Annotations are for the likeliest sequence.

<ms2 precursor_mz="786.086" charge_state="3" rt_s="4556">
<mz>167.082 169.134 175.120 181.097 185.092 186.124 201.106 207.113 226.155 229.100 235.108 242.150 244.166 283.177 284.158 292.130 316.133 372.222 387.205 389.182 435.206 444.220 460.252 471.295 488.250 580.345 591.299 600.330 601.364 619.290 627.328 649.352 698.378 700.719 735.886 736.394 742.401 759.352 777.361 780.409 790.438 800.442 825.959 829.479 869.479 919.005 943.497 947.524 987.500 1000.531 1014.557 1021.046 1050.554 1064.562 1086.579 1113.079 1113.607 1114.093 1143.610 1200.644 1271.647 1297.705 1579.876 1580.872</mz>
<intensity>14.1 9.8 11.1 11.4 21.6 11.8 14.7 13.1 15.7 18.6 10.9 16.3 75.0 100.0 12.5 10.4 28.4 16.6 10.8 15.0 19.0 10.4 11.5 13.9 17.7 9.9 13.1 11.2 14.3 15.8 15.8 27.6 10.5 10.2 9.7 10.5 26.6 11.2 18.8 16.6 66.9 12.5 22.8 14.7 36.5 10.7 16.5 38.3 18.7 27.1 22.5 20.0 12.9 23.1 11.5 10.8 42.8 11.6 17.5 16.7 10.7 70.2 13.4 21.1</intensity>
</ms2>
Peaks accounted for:
244.166	y2
372.222	y4
471.295	y5
600.330	y6
800.442	y8
1000.531	y10
1113.607	y11
1200.644	y12
1297.705	y13
649.352	y13^2+
1579.876	y16
790.438	y16^2+
825.959	y17^2+
869.479	y18^2+
919.005	y19^2+
947.524	y20^2+
1021.046	y21^2+
1064.562	y22^2+
1113.079	y23^2+
742.401	y23^3+
229.100	b2
316.133	b3
619.290	b6
777.361	b8
226.155	y2-H2O
759.352	b8-H2O
201.106	a2
591.299	a6
780.409	precursor-NH3^3+
167.082	int PS-H2O
185.092	int PS
186.124	int GK
207.113	int SF-CO
235.108	int SF
283.177	int PGK
292.130	int SFG
389.182	int PSFG
488.250	int PSFGV
580.345	int PGKPSL
1580.872	y16 iso1
Candidate: MPSFGVSAPGKPSLEASLEVGAPK
Conf.: secure, 99%
Alternative assignments: none
PTMs: none; Molecular formula: C105H170N26O33S; Theoretical neutral mass: 2355.2144 Da; Matched intensity: 75%; Bonds covered: 17 of 23; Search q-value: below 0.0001; Protein: AHNAK nucleoprotein 2 (Ahnak2, A0A7N9VR94); Residues whose order the peaks leave open: P9-K11, E15-A16, S17-L18, G21-A22, P23-K24

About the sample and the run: The sample was taken from Mus musculus. The sample: material: brain tryptic digest; dose: 100 ng peptide injected. Enzyme used for proteolysis: trypsin. MS/MS on Q Exactive, fragmentation by HCD.